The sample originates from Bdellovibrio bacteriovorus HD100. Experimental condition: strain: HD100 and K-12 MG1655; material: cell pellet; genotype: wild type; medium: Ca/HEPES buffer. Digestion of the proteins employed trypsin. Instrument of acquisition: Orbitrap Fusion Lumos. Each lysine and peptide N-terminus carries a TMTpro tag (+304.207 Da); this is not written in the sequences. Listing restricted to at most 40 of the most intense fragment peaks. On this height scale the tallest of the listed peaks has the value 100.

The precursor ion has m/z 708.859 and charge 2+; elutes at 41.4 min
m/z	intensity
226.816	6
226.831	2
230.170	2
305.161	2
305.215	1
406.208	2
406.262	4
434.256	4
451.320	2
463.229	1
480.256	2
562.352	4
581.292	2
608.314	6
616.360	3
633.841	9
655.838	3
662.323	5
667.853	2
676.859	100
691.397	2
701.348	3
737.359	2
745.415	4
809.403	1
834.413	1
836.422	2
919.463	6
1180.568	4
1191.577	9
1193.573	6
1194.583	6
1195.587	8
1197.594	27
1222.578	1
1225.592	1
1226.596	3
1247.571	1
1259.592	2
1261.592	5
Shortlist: {"EM[+15.9949]VEQGTFR": "fairly confident"}
Modified residues: oxidation on M2
Calculated mass: 1415.7040 Da
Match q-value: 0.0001
From protein: Nitrogen fixation specific regulatory protein NifA (nifA, Q6MRD2)
Order taken from the database: G6-R9
Peak annotations:
305.161,y2-NH3
305.215,whole tag
406.208,y3-NH3
406.262,a1
434.256,b1
463.229,y4-NH3
480.256,y4
581.292,b2
608.314,y5
616.360,b3-CH4SO
676.859,prec-CH4SO²⁺
737.359,y6
809.403,b4
836.422,y7
919.463,y8-CH4SO